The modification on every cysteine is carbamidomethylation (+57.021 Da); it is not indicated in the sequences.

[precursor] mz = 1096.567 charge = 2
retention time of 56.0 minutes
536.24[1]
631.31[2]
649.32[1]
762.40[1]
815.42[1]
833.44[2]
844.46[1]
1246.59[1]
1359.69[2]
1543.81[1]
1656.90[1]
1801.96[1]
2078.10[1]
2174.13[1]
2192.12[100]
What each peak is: 844.46 (y7), 1246.59 (y11), 1359.69 (y12), 1543.81 (y14), 1656.90 (y15), 536.24 (b5), 649.32 (b6), 762.40 (b7), 833.44 (b8), 631.31 (b6-H2O), 815.42 (b8-H2O), 2192.12 (prec)
Possible identities: {"DYLGSILAISDEAGNKLEQR": "90%"}
Molecular formula: C94H154N26O34
Explained intensity: 97%
Cleavages seen: 6 of 19
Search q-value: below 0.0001
Protein's organism: Chryseobacterium nematophagum
Observed mass: 2191.119 Da

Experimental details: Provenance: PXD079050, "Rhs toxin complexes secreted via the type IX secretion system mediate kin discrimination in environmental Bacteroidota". Source organism: Chryseobacterium nematophagum. Recorded for this sample: material: culture supernatant (secreted proteins); genotype: wild type; time: overnight culture; extract: TCA precipitation. Protein digestion was performed with trypsin. Instrument = timsTOF HT.